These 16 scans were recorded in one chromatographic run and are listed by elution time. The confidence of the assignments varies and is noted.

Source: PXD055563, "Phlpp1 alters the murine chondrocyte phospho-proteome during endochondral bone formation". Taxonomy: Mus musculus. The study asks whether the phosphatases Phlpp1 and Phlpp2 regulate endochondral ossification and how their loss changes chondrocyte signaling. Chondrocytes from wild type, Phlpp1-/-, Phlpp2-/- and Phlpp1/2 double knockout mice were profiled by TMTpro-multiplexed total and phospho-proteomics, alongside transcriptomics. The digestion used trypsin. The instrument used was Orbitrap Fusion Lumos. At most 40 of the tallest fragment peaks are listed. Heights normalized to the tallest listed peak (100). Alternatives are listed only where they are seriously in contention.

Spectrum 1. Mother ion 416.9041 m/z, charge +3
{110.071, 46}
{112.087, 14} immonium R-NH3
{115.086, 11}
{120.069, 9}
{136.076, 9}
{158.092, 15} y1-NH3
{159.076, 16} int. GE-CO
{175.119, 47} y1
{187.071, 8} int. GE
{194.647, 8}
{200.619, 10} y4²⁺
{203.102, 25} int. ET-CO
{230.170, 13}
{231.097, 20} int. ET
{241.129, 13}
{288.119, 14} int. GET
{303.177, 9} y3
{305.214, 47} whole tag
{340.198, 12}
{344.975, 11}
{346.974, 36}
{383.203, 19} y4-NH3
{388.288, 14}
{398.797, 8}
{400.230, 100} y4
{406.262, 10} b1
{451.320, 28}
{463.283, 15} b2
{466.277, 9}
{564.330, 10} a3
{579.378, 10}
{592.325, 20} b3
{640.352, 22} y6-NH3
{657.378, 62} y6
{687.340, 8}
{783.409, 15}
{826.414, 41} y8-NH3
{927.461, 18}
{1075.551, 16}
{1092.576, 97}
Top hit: [+304.2071]-TGETRPAGR
Posterior probability: 0.99
Monoisotopic mass: 1247.6907 Da
Precursor mass error: -0.2 ppm
Order not shown by the fragments: T4-R5, A7-G8

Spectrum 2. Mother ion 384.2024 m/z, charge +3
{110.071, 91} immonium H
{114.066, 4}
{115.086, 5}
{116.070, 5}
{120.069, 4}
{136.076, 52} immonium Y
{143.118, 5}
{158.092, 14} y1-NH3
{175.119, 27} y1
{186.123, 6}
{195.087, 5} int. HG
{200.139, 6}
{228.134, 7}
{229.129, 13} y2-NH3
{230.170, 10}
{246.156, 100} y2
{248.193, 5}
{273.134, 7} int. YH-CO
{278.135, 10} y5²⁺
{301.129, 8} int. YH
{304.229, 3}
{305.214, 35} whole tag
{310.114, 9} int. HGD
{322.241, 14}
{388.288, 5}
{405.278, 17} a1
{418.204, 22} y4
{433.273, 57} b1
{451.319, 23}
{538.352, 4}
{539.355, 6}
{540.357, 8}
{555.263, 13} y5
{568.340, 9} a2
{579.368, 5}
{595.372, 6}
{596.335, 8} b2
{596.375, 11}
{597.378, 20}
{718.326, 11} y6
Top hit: [+304.2071]-QYHGDAR
Posterior probability: 0.99
Monoisotopic mass: 1149.5852 Da
Precursor mass error: +0.2 ppm
Order not shown by the fragments: G4-D5

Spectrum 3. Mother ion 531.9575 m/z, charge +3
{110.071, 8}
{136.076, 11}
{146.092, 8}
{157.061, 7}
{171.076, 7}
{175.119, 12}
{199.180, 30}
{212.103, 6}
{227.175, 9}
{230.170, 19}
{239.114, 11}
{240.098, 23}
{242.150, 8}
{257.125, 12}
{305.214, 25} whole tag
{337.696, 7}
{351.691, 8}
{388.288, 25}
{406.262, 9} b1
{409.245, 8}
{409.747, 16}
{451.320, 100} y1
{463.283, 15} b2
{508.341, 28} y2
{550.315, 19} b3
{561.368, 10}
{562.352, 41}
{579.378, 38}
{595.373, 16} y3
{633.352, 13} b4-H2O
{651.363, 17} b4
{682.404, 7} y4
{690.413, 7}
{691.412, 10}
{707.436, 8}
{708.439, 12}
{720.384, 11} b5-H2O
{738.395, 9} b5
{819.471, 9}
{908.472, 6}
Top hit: [+304.2071]-TGSTSSSSSGK[+304.2071]
Posterior probability: 0.99
Monoisotopic mass: 1592.8503 Da
Precursor mass error: +0.2 ppm
Order not shown by the fragments: none

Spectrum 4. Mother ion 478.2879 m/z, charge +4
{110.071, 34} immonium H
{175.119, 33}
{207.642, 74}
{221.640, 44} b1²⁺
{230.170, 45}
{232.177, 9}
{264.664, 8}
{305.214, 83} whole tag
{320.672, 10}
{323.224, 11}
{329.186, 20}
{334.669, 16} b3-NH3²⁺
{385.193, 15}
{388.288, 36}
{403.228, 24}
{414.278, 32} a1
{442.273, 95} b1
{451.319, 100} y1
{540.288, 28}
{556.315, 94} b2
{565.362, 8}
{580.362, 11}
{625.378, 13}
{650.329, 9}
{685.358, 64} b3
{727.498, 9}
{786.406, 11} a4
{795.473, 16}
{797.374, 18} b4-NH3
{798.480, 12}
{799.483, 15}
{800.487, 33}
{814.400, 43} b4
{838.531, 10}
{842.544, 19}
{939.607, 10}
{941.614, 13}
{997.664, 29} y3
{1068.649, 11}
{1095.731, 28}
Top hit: [+304.2071]-HNEEVNK[+304.2071]K[+304.2071]
Posterior probability: 0.99
Monoisotopic mass: 1909.1203 Da
Precursor mass error: +1.1 ppm
Order not shown by the fragments: N6-K7

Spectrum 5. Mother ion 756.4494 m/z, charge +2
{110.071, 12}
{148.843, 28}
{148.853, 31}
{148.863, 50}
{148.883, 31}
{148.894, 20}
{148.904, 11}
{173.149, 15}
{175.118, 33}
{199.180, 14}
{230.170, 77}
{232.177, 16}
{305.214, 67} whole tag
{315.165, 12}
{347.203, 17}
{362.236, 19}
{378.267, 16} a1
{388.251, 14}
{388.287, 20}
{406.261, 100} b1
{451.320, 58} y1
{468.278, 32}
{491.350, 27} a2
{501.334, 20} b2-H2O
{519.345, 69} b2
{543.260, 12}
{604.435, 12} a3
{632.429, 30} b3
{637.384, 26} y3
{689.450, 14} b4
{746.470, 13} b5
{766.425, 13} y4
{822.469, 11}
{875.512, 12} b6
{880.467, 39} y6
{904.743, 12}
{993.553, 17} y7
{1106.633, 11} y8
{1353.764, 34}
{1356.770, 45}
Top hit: [+304.2071]-TIIGGEGEK[+304.2071]
Posterior probability: 0.99
Monoisotopic mass: 1510.8852 Da
Precursor mass error: -0.6 ppm
Order not shown by the fragments: G7-E8

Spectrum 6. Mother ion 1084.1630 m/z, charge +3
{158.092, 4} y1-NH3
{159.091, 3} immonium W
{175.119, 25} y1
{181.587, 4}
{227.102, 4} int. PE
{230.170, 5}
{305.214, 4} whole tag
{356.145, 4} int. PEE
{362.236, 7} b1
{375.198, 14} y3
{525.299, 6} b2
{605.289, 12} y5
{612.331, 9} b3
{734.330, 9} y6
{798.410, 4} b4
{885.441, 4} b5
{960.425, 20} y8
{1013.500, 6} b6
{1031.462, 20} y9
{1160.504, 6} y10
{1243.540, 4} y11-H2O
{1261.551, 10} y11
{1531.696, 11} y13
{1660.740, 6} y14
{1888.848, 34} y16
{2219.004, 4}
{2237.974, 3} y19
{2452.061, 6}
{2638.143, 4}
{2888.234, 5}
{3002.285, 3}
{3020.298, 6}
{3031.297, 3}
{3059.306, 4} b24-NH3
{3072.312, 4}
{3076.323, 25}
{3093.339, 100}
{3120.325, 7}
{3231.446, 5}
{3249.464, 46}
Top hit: [+304.2071]-GYSWSQFSDVEENRTEAPEETEAER
Posterior probability: 0.99
Monoisotopic mass: 3249.4659 Da
Precursor mass error: +0.4 ppm
Order not shown by the fragments: F7-D9, V10-E11, N13-R14, P18-E19, T21-E22, A23-E24

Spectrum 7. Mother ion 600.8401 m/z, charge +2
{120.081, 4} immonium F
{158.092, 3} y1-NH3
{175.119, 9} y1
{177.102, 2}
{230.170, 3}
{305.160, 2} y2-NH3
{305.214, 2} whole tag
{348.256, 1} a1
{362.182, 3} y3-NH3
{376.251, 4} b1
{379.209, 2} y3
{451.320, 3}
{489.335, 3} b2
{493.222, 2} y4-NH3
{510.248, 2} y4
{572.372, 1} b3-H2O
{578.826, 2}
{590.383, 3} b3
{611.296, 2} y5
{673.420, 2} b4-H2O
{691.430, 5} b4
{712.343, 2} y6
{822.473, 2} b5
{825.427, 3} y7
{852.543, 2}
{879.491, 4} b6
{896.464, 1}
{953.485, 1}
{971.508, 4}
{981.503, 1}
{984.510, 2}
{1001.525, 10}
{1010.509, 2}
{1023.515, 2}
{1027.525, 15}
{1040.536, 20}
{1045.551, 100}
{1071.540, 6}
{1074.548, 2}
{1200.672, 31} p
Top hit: [+304.2071]-ALTTMGFR
Posterior probability: 0.99
Monoisotopic mass: 1199.6657 Da
Precursor mass error: -0.1 ppm
Order not shown by the fragments: none

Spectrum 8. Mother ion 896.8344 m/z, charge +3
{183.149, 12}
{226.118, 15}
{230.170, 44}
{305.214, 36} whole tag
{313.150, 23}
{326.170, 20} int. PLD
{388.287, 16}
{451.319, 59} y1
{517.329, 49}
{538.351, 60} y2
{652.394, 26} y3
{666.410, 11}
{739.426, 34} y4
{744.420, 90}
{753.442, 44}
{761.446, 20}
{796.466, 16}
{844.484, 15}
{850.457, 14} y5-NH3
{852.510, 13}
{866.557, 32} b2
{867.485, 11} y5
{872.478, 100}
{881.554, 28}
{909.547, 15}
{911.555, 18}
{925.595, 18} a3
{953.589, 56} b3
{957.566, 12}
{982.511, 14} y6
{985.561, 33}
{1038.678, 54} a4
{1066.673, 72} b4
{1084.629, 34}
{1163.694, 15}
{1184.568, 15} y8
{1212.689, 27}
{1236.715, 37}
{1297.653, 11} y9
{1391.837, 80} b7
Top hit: [+304.2071]-K[+304.2071]ESLPLDLSDDQSNSK[+304.2071]
Posterior probability: 0.99
Monoisotopic mass: 2687.4799 Da
Precursor mass error: +0.5 ppm
Order not shown by the fragments: K1-E2, P5-D7, S9-D10

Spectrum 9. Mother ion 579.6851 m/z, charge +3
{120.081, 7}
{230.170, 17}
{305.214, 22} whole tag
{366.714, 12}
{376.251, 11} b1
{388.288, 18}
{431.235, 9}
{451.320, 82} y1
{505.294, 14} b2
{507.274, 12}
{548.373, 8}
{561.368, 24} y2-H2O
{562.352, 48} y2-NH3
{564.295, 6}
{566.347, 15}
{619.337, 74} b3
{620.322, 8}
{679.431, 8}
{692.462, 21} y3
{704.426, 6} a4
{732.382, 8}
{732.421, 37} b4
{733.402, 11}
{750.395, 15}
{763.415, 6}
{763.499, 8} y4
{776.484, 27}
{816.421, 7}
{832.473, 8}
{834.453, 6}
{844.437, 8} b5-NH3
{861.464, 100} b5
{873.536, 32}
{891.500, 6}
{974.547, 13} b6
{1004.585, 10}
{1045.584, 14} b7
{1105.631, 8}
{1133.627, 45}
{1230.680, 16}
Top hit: [+304.2071]-AENLELAIQK[+304.2071]
Posterior probability: 0.99
Monoisotopic mass: 1736.0329 Da
Precursor mass error: +0.3 ppm
Order not shown by the fragments: I8-Q9

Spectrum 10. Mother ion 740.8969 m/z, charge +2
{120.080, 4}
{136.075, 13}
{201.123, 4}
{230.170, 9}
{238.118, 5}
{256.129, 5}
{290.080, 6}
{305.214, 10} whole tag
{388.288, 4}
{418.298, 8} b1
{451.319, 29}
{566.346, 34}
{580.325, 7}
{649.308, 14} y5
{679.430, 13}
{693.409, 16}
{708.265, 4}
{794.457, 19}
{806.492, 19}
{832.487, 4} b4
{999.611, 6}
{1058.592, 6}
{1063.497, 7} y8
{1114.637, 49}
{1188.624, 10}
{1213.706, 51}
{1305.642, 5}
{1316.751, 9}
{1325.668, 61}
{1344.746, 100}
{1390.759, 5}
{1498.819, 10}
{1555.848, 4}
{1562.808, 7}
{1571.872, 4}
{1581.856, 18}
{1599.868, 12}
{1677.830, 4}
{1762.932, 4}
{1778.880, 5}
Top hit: [+304.2071]-IWLDNLSC[+57.0215]R
Posterior probability: 0.90
Monoisotopic mass: 1479.7829 Da
Precursor mass error: -2.4 ppm
Order not shown by the fragments: W2-D4, N5-R9

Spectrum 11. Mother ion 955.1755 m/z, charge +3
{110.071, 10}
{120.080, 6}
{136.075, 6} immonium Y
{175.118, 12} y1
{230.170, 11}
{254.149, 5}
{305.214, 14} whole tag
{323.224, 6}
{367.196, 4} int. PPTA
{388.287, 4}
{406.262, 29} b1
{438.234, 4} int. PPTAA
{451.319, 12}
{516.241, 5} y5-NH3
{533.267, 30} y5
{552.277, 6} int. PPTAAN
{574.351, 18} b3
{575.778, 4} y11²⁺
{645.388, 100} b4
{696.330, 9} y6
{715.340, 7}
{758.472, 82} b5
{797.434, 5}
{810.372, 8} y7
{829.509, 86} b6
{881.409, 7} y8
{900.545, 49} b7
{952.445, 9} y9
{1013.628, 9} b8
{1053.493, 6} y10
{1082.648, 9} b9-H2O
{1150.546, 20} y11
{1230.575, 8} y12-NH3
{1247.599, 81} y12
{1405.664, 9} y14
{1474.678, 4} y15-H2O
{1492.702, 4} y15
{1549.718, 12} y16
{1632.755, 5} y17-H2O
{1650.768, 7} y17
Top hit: [+304.2071]-TPAALAALSLTGSGTPPTAANYPSSSR
Posterior probability: 0.99
Monoisotopic mass: 2862.5048 Da
Precursor mass error: -0.0 ppm
Order not shown by the fragments: P2-A3, S9-L10, G14-T15, P23-S26

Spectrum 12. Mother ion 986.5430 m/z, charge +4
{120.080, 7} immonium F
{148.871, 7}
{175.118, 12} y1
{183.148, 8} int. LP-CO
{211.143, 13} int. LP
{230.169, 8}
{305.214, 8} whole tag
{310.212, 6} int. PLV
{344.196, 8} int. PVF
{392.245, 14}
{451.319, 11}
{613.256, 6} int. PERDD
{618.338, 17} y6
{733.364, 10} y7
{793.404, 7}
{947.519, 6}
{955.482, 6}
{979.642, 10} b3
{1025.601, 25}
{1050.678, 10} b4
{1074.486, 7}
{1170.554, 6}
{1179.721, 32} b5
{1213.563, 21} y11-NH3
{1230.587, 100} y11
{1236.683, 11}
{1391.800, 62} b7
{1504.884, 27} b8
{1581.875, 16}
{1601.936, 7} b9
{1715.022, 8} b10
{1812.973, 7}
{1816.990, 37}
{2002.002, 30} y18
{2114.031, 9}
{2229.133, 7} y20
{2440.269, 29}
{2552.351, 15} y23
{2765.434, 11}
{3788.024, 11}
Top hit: [+304.2071]-K[+304.2071]LEAEPDLPLVQPVFITVDPERDDVAAMAR
Posterior probability: 0.90
Monoisotopic mass: 3942.1422 Da
Precursor mass error: +0.2 ppm
Order not shown by the fragments: K1-E3, P6-D7, V11-Q12, P13-D19, P20-D23, V25-A29

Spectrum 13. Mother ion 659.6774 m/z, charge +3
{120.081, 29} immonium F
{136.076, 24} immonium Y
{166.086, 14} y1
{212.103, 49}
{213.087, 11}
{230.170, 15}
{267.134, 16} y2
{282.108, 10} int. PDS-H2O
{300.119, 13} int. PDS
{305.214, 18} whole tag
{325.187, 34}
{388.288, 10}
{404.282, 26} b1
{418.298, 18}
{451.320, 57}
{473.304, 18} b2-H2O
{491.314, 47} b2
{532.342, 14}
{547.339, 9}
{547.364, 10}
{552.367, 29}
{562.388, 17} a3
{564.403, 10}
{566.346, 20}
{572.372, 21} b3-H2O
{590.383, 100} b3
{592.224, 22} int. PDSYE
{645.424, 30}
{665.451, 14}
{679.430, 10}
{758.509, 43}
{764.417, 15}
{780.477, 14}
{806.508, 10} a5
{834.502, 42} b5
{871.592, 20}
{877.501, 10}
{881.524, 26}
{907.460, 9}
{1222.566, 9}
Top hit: [+304.2071]-VSVPFPDSYEIATTF
Posterior probability: 0.90
Monoisotopic mass: 1976.0104 Da
Precursor mass error: +0.0 ppm
Order not shown by the fragments: P4-F5, P6-T13

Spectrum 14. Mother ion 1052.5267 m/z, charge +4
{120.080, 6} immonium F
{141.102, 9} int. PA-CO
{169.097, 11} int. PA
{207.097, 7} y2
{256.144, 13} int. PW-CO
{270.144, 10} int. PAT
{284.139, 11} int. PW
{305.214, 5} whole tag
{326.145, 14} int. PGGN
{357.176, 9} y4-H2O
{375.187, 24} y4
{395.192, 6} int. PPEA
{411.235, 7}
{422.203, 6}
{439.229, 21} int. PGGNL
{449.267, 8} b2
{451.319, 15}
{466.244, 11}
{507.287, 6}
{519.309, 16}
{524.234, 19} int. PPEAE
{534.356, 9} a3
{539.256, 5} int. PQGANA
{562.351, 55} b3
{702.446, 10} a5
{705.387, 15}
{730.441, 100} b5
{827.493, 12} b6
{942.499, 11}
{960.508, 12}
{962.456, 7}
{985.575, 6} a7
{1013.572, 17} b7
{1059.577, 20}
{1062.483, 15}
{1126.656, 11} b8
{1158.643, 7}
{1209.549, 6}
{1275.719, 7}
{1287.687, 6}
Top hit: [+304.2071]-SGLPAPWLSLSGDDSGDLLPGGNLPPEAEPQGANAFPATS
Posterior probability: 0.60

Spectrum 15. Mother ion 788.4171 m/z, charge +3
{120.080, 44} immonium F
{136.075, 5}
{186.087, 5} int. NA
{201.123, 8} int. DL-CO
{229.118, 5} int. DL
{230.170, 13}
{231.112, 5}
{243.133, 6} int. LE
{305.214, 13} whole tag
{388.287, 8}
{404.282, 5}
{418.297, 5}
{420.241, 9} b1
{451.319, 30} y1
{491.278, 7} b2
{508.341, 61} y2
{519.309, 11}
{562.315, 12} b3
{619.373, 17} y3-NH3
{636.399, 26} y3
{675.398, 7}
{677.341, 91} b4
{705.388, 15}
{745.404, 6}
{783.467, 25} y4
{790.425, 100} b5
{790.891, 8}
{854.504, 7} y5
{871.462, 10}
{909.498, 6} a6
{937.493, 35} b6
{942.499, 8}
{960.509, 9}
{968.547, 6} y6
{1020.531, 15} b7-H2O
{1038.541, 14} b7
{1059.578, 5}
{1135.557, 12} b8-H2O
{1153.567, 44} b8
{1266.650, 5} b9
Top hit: [+304.2071]-DAADLFTDLENAFQGK[+304.2071]
Posterior probability: 0.99
Monoisotopic mass: 2362.2302 Da
Precursor mass error: -0.3 ppm
Order not shown by the fragments: none

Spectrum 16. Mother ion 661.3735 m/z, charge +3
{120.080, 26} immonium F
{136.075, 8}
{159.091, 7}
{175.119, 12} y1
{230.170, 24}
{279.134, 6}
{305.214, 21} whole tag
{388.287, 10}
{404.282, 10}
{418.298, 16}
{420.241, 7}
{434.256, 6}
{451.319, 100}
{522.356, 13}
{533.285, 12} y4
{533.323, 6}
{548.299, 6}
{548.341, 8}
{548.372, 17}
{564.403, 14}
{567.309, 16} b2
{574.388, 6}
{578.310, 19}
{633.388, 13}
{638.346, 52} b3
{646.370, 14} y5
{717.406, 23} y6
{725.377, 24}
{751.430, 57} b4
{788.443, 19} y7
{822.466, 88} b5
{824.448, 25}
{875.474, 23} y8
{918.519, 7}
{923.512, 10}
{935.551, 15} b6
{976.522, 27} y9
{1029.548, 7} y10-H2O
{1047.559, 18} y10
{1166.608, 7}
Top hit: [+304.2071]-FDALALATSAALMNIR
Posterior probability: 0.99
Monoisotopic mass: 1981.0991 Da
Precursor mass error: -0.2 ppm
Order not shown by the fragments: F1-D2, M13-I15